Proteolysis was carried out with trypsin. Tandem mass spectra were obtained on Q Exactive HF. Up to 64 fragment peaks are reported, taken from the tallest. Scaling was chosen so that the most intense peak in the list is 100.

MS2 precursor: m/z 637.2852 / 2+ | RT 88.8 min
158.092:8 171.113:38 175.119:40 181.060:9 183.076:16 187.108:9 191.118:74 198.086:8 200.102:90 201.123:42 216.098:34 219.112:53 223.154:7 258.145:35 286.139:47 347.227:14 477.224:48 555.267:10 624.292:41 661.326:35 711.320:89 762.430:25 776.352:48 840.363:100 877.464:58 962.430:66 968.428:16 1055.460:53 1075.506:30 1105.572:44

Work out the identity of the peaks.
y1 +R	175.12
y4 +GMN	477.22
y5 +F	624.29
y6 +S	711.32
y7 +E	840.36
y8 +Q	968.43
y9 +S	1055.46
b2 +FA	219.11
y1-NH3	158.09
a2	191.12
internal SQ-H2O	198.09
internal SQ	216.10

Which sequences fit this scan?
FASQESFGMNR (confident, 99%)

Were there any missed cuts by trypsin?
No missed cleavages.